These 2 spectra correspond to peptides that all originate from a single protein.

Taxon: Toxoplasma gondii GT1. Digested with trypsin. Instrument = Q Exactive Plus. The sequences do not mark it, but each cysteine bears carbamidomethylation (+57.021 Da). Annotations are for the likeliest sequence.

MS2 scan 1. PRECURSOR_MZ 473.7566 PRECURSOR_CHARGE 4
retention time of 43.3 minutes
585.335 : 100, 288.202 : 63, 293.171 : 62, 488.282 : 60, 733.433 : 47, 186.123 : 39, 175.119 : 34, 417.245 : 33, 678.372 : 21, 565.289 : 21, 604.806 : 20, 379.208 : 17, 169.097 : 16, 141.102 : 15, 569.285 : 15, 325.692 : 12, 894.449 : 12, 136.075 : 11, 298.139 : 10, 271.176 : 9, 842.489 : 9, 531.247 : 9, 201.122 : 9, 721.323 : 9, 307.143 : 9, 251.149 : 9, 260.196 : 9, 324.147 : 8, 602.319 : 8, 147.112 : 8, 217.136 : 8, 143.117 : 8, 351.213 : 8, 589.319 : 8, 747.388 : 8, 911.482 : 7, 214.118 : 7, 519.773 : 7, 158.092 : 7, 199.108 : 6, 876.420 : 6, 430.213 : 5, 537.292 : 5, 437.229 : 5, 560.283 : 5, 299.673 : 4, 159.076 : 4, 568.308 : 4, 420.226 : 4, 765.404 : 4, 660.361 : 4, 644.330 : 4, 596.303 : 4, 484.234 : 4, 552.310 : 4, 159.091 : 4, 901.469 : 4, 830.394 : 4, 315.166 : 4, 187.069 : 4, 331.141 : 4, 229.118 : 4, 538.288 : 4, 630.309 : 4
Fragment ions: [(175.12, "y1"), (288.20, "y2"), (417.25, "y3"), (488.28, "y4"), (585.34, "y5"), (293.17, "y5²⁺"), (379.21, "b4"), (565.29, "b5"), (678.37, "b6"), (765.40, "b7"), (894.45, "b8"), (569.29, "b10²⁺"), (604.81, "b11²⁺"), (158.09, "y1-NH3"), (271.18, "y2-NH3"), (568.31, "y5-NH3"), (660.36, "b6-H2O"), (747.39, "b7-H2O"), (560.28, "b10-H2O²⁺"), (351.21, "a4"), (537.29, "a5"), (141.10, "internal PA-CO"), (169.10, "internal PA"), (201.12, "internal LS"), (251.15, "internal IH"), (298.14, "internal PAE"), (315.17, "internal KDA"), (324.15, "internal HW"), (437.23, "internal IHW"), (159.09, "imm. W")]
Assignment: GAIHWLSEKDAVPAEIR
Match probability: 0.99

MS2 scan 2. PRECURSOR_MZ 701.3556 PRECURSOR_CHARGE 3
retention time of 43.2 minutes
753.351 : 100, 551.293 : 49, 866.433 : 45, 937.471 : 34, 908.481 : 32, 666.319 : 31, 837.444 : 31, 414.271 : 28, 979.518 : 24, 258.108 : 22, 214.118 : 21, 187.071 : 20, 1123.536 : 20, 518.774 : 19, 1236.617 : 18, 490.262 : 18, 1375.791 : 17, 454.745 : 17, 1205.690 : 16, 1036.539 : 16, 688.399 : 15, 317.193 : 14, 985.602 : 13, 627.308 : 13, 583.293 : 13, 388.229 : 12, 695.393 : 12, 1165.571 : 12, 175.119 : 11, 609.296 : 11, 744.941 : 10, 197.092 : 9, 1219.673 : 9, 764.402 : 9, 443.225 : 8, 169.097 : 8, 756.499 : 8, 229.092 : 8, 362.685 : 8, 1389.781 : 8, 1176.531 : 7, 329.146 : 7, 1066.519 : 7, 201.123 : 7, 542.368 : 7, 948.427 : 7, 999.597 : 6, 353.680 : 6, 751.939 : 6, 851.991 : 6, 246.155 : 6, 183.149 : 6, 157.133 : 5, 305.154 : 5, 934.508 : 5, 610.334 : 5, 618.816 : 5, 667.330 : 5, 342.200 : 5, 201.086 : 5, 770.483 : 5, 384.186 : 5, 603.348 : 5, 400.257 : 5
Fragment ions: [(175.12, "y1"), (246.16, "y2"), (317.19, "y3"), (388.23, "y4"), (551.29, "y5"), (666.32, "y6"), (753.35, "y7"), (866.43, "y8"), (937.47, "y9"), (1066.52, "y10"), (1123.54, "y11"), (443.23, "b4"), (627.31, "b6"), (362.69, "b7²⁺"), (837.44, "b8"), (908.48, "b9"), (454.75, "b9²⁺"), (979.52, "b10"), (490.26, "b10²⁺"), (1036.54, "b11"), (518.77, "b11²⁺"), (583.29, "b12²⁺"), (1236.62, "b13"), (618.82, "b13²⁺"), (169.10, "b2-NH3"), (609.30, "b6-H2O"), (305.15, "b6-H2O²⁺"), (353.68, "b7-H2O²⁺"), (187.07, "internal GE"), (201.09, "internal EA"), (201.12, "internal LS"), (214.12, "internal AAA"), (258.11, "internal EQ"), (329.15, "internal AAGE")]
Assignment: KGEQPSPIAAGEALSDYAAAR
Match probability: 0.99

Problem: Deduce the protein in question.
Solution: glutamine--tRNA ligase (TGGT1_217460, S7V1H6).

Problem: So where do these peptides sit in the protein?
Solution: KGEQPSPIAAGEALSDYAAAR (65-85), GAIHWLSEKDAVPAEIR (701-717).

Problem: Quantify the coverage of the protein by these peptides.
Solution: The protein has 860 residues and they cover 38 of them (4%).